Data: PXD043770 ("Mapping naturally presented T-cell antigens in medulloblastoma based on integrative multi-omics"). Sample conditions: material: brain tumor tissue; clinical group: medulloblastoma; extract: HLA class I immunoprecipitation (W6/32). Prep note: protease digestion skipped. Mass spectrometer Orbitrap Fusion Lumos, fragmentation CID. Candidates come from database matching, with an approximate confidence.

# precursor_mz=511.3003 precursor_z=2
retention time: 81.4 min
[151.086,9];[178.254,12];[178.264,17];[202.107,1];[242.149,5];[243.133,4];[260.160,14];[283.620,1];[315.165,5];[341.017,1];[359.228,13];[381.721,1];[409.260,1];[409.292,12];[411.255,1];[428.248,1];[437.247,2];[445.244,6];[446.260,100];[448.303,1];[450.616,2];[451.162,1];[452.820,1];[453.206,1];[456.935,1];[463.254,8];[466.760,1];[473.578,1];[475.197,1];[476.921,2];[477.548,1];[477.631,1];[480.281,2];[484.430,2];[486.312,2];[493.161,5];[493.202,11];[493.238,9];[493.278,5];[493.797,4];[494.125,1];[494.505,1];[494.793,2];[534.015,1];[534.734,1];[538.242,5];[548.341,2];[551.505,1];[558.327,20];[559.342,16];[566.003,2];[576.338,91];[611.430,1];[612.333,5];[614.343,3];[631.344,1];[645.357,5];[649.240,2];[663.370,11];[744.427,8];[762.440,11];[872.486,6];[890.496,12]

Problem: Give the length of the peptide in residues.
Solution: Residue count: 9.

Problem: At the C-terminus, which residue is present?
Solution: Leucine or isoleucine, i.e. L/I.

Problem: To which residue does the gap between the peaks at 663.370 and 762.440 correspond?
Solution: Observed 99.070, residue mass 99.068, matched to valine (V).

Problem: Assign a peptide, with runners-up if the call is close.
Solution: VYSIISVQL - 0.99

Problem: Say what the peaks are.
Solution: 260.160 = y2+, 359.228 = y3+, 446.260 = y4+, 559.342 = y5+, 463.254 = b4+, 576.338 = b5+, 663.370 = b6+, 762.440 = b7+, 890.496 = b8+, 242.149 = y2-H2O+, 243.133 = y2-NH3+, 428.248 = y4-H2O+, 445.244 = b4-H2O+, 558.327 = b5-H2O+, 645.357 = b6-H2O+, 744.427 = b7-H2O+, 872.486 = b8-H2O+, 548.341 = a5+, 315.165 = int(SVQ)

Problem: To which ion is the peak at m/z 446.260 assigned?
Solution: m/z 446.260 = y4+; the last 4 residues (SVQL), charge 1+.

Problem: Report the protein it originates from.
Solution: Protein lifeguard 3 (TMBIM1, Q969X1), residues 102 to 110.